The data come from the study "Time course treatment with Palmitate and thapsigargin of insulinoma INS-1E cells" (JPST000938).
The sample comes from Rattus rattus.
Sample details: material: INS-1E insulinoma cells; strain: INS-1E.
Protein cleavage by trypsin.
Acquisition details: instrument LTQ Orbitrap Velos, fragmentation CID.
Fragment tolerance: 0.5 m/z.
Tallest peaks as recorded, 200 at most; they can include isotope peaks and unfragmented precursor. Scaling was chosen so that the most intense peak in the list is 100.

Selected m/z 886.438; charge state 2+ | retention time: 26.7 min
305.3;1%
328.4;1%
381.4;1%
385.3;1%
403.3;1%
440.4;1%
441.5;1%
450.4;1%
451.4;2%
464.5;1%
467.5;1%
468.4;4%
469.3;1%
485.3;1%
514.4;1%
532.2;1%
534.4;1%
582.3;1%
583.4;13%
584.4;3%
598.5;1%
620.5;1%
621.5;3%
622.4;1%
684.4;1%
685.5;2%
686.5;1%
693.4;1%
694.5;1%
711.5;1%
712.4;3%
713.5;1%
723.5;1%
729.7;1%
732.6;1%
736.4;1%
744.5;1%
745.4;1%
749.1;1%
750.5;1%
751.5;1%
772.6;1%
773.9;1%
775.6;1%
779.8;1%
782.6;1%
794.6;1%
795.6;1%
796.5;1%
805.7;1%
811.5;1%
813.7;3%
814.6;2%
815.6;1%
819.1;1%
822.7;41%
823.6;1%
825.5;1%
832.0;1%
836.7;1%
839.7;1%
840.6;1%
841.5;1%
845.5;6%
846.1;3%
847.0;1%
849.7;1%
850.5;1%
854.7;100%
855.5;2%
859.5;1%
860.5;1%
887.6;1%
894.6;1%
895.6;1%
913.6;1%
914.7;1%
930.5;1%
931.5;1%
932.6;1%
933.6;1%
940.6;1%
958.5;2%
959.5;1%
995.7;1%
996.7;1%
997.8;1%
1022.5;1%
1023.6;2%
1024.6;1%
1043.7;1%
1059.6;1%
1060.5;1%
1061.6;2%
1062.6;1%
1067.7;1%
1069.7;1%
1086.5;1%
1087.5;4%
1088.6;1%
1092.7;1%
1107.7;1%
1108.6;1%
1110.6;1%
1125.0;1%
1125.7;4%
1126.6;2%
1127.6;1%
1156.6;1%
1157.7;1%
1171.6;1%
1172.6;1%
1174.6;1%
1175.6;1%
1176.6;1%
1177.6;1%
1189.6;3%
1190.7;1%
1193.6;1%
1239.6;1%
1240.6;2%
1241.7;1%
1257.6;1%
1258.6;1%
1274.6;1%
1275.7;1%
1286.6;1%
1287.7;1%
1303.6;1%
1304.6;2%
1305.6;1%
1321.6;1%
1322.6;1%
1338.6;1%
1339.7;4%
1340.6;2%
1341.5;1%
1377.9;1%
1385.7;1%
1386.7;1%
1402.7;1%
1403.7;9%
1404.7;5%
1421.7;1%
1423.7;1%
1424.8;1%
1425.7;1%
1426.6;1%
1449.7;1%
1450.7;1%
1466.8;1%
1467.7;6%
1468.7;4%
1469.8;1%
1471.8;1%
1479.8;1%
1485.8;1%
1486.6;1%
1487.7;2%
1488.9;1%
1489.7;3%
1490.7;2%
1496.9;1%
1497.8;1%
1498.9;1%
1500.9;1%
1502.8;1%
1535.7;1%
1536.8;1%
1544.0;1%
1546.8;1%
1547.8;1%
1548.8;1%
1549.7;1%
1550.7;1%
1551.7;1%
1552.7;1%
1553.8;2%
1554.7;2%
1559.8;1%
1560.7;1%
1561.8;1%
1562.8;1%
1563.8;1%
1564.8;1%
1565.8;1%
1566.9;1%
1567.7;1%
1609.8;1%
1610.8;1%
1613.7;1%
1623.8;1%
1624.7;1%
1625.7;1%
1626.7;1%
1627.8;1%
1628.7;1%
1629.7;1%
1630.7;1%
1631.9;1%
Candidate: (+304.21)-YDEM(+15.99)VESM(+15.99)K(+304.21), probability 0.90
PTMs: an iTRAQ 8-plex tag on the N-terminus, oxidation on M4, oxidation on M8 and an iTRAQ 8-plex tag on K9
Elemental formula: C61[13C]14H122N16[15N]2O26S2
Calculated monoisotopic mass: 1770.8629 Da
Matched intensity: 13%
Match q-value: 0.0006
Precursor neutral mass: 1770.861 Da
Order taken from the database: M4-V5, S7-M8
Marked peaks:
b2: 583.4
b6: 1087.5
b1: 468.4
b3: 712.4
y7: 1189.6
b2 13C: 584.4
b5: 958.5
y3: 685.5
y1: 451.4
b6 13C: 1088.6
y7 13C: 1190.7
b3 13C: 713.5
b5 13C: 959.5
y3 13C: 686.5
b1 13C: 469.3